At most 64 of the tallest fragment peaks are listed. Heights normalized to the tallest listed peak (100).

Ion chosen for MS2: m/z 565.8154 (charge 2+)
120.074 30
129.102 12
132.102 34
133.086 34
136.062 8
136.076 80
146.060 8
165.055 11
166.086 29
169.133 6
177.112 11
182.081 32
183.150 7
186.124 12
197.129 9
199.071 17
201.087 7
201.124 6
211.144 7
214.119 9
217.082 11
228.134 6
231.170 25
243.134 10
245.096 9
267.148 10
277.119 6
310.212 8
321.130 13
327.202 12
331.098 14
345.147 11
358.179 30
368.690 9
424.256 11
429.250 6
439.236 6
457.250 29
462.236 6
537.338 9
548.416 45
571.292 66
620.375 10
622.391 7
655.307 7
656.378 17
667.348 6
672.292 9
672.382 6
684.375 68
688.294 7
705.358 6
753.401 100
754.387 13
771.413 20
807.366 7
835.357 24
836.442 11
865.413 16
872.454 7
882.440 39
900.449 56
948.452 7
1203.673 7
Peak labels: y1 (132.102), int. PI-CO (183.150), int. VN-CO (186.124), int. SE-H2O (199.071), int. IS (201.124), int. PI (211.144), int. VN (214.119), int. SE (217.082), int. NI (228.134), y2 (231.170), b2 (245.096), int. PIV (310.212), int. IVN (327.202), b3 (358.179), int. PIVN (424.256), b4-H2O (439.236), b4 (457.250), int. PIVNI (537.338), b5 (571.292), b6-CH4SO (620.375), a6 (656.378), b6-NH3 (667.348), b6 (684.375), b7-H2O (753.401), b7-NH3 (754.387), b7 (771.413), a8 (872.454), b8-H2O (882.440), b8 (900.449)
Peptide call: M(ox)PIVNISEVL (firm)
Calculated mass: 1129.6053 Da
Mass error: +9.7 ppm
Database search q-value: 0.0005
Protein: Protein PHTF1 (PHTF1, Q9UMS5)
Position in protein: 120-129
Neutral mass: 1129.616 Da
Order not shown by the fragments: M1-P2

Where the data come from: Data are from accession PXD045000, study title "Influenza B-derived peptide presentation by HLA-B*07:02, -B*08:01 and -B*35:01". Species: Homo sapiens. Experimental condition: strain: C1R.B*35:01; material: B-lymphoblastoid cells; genotype: transfected with HLA-B*35:01; treatment: uninfected; extract: HLA class I peptides immunopurified with W6/32 antibody; fraction: pool 2. Digestion enzyme: none used. The measurements were made on Q Exactive.